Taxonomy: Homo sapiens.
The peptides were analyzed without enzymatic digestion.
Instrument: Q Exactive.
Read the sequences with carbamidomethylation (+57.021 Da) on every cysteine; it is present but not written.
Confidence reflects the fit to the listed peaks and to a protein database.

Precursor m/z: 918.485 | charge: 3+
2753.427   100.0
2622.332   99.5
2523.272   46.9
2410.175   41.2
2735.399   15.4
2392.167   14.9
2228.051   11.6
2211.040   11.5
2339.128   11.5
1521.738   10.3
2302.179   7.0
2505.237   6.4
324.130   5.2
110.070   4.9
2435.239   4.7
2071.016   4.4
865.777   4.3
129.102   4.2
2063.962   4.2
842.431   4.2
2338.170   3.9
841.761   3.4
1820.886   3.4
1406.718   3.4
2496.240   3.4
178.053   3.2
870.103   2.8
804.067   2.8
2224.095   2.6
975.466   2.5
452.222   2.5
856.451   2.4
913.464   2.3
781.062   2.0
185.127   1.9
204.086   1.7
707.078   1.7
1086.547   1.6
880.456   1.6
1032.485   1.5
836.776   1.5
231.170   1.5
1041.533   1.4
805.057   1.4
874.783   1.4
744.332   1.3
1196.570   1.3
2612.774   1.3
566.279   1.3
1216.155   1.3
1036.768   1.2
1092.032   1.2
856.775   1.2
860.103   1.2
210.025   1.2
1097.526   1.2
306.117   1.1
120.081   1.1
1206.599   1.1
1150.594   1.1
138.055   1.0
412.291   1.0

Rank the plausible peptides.
- DAHKSEVAHRFKDLGEENFKALVL (very high)

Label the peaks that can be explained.
y2 = 231.17, y20 = 2302.18, y22 3+ = 856.45, b3 = 324.13, b4 = 452.22, b9 = 975.47, b10 2+ = 566.28, b12 = 1406.72, b13 = 1521.74, b16 = 1820.89, b18 = 2063.96, b18 2+ = 1032.49, b19 = 2211.04, b20 = 2339.13, b21 = 2410.18, b22 = 2523.27, b23 = 2622.33, b3-H2O = 306.12, b19-NH3 2+ = 1097.53, b21-H2O = 2392.17, b21-H2O 2+ = 1196.57, b22-H2O = 2505.24, precursor = 2753.43, int AL = 185.13, int KALV = 412.29, immonium H = 110.07, immonium F = 120.08